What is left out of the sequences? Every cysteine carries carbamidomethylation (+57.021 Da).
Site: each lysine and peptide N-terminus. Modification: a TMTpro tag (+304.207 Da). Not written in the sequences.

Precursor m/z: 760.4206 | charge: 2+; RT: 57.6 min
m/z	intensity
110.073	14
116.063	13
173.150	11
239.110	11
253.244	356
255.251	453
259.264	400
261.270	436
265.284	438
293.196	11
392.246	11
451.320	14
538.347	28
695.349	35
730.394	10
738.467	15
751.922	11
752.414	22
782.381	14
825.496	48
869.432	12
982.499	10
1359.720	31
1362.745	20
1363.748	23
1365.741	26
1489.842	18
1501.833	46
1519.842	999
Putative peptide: STSDSSLSK
ID confidence: fairly high
Error: -7.9 ppm
Matched intensity: 33%
Bonds covered: 5 of 8
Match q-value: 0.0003
Protein's organism: Cricetulus griseus
Observed mass: 1518.827 Da
Residues the ladder does not order: T2-D4, S6-L7
Assignments:
p	1519.842
y5	825.496
b4	695.349
y2	538.347
y4	738.467
y1	451.320
b5	782.381
p-NH3²⁺	751.922
b1	392.246
b7	982.499

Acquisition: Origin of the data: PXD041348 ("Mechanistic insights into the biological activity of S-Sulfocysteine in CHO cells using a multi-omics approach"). Derived from Cricetulus griseus. Conditions of this sample: run type: fraction series; strain: CHO-K1 GS; material: cells; extract: tryptic peptides, high pH reversed-phase fraction; fraction: fraction 3. Proteins were subjected to digestion with trypsin. The measurements were made on timsTOF Pro.